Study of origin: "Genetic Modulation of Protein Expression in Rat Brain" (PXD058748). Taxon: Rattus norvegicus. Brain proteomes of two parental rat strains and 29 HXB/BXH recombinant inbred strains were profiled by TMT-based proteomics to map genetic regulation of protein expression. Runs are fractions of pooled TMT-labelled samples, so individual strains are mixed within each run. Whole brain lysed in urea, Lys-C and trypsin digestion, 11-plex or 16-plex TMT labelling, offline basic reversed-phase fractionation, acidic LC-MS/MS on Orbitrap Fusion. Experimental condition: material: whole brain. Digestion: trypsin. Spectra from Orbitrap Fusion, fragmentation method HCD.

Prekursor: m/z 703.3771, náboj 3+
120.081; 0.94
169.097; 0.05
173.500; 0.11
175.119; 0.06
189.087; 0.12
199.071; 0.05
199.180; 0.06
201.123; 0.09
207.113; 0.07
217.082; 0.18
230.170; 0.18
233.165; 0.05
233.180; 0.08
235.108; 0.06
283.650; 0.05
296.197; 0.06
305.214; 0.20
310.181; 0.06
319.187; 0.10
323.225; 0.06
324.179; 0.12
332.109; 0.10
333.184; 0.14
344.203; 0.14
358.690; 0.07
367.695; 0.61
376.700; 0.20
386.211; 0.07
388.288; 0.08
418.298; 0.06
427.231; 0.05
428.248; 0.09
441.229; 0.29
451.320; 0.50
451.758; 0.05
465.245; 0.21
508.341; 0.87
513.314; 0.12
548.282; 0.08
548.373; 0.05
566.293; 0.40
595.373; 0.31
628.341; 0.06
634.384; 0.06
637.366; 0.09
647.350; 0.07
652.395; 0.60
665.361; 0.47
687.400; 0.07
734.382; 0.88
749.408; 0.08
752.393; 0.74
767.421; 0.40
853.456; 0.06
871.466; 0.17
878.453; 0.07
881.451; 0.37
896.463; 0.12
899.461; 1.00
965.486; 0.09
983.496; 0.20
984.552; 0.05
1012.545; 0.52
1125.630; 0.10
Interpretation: [+304.2071]-C[+57.0215]TVSFLLSEDGSGK[+304.2071] (secure)
Modifications: a TMTpro tag on the N-terminus, carbamidomethylation on C1 and a TMTpro tag on K14
Chemical formula: C79[13C]14H152N18[15N]4O30S
Calculated monoisotopic mass: 2107.1117 Da
Precursor mass error: -1.0 ppm
Bonds covered: 13 of 13
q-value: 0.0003
Source protein: Hexokinase-1 (Hk1, P05708)
Measured neutral mass: 2107.109 Da
Residues the ladder does not order: none
Fragment annotation:
- 451.320: y1
- 508.341: y2
- 595.373: y3
- 652.395: y4
- 767.421: y5
- 896.463: y6
- 983.496: y7
- 465.245: b1
- 566.293: b2
- 665.361: b3
- 752.393: b4
- 899.461: b5
- 1012.545: b6
- 1125.630: b7
- 634.384: y4-H2O
- 749.408: y5-H2O
- 878.453: y6-H2O
- 965.486: y7-H2O
- 548.282: b2-H2O
- 647.350: b3-H2O
- 734.382: b4-H2O
- 881.451: b5-H2O
- 637.366: a3
- 871.466: a5
- 984.552: a6
- 189.087: int. SE-CO
- 199.071: int. SE-H2O
- 201.123: int. TV
- 207.113: int. SF-CO
- 217.082: int. SE
- 235.108: int. SF
- 332.109: int. SED
- 120.081: immonium F
- 305.214: whole tag